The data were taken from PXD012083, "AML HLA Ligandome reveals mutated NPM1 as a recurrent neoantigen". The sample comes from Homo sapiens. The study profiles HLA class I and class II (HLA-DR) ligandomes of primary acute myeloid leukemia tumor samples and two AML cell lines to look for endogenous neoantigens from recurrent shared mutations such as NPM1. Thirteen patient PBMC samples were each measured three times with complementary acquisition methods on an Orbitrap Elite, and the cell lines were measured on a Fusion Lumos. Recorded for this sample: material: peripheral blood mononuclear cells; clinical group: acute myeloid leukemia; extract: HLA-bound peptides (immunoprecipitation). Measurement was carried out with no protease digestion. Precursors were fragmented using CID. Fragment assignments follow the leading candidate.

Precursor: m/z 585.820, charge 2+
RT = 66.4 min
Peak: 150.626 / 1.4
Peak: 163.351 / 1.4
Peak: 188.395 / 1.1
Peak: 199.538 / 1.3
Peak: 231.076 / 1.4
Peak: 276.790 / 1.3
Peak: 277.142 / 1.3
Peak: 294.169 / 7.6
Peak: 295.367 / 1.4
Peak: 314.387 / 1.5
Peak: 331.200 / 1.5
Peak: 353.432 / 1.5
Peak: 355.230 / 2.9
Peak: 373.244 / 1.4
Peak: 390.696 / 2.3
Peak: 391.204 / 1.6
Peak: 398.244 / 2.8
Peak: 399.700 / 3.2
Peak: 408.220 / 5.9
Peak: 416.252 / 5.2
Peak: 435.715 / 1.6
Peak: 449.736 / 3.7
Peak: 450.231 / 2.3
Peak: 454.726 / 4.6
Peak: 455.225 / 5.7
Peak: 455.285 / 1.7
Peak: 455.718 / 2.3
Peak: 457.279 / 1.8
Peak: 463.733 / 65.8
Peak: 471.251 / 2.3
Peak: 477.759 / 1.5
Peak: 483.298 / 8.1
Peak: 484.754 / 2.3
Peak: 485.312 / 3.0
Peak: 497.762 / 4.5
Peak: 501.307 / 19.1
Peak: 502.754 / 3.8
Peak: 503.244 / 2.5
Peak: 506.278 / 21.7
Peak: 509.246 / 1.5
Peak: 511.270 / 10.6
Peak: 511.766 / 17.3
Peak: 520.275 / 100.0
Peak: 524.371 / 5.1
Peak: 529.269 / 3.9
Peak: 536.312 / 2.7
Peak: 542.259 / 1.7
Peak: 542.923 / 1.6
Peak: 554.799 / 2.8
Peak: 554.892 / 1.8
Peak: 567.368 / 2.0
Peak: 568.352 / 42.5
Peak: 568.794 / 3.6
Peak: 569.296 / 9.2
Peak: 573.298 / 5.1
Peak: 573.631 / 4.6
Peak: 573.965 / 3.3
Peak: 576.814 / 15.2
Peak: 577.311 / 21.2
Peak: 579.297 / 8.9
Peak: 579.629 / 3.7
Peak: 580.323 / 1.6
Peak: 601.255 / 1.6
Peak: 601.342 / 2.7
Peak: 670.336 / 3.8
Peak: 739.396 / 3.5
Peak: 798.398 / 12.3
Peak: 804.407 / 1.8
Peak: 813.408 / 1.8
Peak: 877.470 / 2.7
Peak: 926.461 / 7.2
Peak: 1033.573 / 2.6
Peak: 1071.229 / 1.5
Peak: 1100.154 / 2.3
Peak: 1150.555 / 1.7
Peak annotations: y3 +QLL (373.244), y4 +Q (501.307), y7 +FQT (877.470), y8 +R (1033.573), b2 +HR (294.169), b4 +FQ (569.296), b5 +T (670.336), b6 +Q (798.398), b6^2 (399.700), b7 +Q (926.461), b7^2 (463.733), b8^2 +L (520.275), b2-NH3 (277.142), b6-H2O^2 (390.696), b7-H2O^2 (454.726), b7-NH3^2 (455.225), b8-H2O^2 (511.270), b8-NH3^2 (511.766), prec-H2O^2 (576.814), prec-NH3^2 (577.311)
Best hit: HRFQTQQLL
Conf.: near certain, 99%
Modified residues: none
Matched intensity: 60%
Backbone bonds with an ion: 7 of 8
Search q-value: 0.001
Measured neutral mass: 1169.625 Da
Residues the ladder does not order: F3-Q4